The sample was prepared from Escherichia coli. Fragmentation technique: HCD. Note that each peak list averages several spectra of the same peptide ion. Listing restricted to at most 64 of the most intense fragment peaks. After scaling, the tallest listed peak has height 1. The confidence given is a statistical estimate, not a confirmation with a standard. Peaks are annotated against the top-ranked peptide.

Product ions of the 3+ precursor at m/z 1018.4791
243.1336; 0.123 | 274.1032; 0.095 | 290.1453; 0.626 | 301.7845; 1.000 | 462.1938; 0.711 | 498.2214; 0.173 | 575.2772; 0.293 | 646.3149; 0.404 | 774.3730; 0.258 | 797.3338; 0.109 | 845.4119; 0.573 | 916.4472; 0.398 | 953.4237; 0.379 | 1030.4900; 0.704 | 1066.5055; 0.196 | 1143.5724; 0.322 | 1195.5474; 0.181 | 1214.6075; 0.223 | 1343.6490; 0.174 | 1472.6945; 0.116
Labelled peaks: y4 462.1938; y10 1030.4900; y2 290.1453; y8 845.4119; y6 646.3149; y9 916.4472; b9 953.4237; y11 1143.5724; y5 575.2772; y7 774.3730; y12 1214.6075; b10 1066.5055; b11 1195.5474; y13 1343.6490; LE internal 243.1336; y14 1472.6945; b7 797.3338; TGD internal 274.1032
Peptide: GHSMQQQGVLETGDLEEALNAAQAIGDDR
Assignment confidence: 99%
Mods: none
Theoretical neutral mass: 3052.4156 Da
Intensity explained: 83%
Source protein: Uncharacterized protein YpfJ (ypfJ, P64429)
Taxon: Escherichia coli
Residues whose order the peaks leave open: G1-Q7, G8-V9, T12-L15, G26-D27, D28-R29